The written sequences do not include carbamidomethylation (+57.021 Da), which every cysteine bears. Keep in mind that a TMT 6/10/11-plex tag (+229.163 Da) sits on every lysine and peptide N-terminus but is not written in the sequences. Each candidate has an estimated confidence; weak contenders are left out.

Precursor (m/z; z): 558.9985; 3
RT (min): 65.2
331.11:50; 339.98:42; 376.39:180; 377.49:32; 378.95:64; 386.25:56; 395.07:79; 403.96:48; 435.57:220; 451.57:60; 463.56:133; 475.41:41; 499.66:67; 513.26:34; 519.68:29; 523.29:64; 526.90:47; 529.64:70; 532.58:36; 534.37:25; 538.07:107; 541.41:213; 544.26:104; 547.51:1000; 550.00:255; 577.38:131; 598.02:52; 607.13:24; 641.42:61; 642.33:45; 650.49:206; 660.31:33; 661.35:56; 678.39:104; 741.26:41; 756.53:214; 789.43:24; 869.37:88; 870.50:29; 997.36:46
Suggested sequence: VALQDLQTNSK
Confidence in the match: 0.99
Molecular formula: C67[13C]8H129N17[15N]2O23
Monoisotopic mass: 1673.9718 Da
Precursor mass error: +1.1 ppm
Explained intensity: 45%
Protein's organism: Homo sapiens
Residues whose order the peaks leave open: V1-L3
Identified fragments:
- 376.39: y1
- 463.56: y2
- 577.38: y3
- 678.39: y4
- 403.96: y5^2
- 513.26: b3
- 641.42: b4
- 756.53: b5
- 378.95: b5^2
- 869.37: b6
- 435.57: b6^2
- 550.00: b8^2
- 650.49: b10^2
- 660.31: y4-18
- 661.35: y4-17
- 377.49: y1 13C
- 870.50: b6 13C

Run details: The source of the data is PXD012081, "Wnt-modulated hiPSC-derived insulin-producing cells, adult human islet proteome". Sample species: Homo sapiens. The sample: run type: fraction series; material: hiPSC-derived pancreatic endocrine cells and adult pancreatic islets (mixed in TMT pool); extract: basic pH reversed-phase peptide fraction. Proteolysis: trypsin. Precursors were fragmented using CID; instrument: Orbitrap Fusion. Fragment tolerance: 0.5 m/z.